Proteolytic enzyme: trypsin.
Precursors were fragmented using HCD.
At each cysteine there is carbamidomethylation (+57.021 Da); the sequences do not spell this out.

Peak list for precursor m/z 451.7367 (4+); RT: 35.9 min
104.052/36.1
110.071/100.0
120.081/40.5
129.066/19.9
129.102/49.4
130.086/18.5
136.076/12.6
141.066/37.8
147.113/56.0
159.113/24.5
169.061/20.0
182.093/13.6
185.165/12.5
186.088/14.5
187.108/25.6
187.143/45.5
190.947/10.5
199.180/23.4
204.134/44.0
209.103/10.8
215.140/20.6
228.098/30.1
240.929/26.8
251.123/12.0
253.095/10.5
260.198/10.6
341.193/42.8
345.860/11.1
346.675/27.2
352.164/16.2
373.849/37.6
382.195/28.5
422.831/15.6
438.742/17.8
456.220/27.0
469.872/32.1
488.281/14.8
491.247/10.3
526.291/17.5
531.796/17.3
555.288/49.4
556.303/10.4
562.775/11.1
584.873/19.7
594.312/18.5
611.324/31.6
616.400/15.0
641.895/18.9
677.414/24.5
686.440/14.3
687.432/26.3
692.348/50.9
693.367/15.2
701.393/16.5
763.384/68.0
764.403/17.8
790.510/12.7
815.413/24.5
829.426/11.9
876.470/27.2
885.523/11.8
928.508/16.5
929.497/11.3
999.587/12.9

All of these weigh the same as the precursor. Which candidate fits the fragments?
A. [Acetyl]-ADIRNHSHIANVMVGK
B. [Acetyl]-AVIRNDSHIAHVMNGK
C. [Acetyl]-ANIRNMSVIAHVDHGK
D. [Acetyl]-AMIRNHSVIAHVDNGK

C
b and y ions matched to peaks: 3 for A, 3 for B, 17 for C and 3 for D.

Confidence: 99%
Peak assignments: 147.113 y1, 204.134 y2, 341.193 y3, 456.220 y4, 555.288 y5, 692.348 y6, 346.675 y6++, 763.384 y7, 382.195 y7++, 876.470 y8, 438.742 y8++, 488.281 y9++, 531.796 y10++, 526.291 y14+++, 228.098 b2, 611.324 b5, 829.426 b15++, 129.102 y1-H2O, 130.086 y1-NH3, 187.108 y2-NH3, 209.103 internal-AH, 253.095 internal-DH, 352.164 internal-HVD, 104.052 Imm-M, 110.071 Imm-H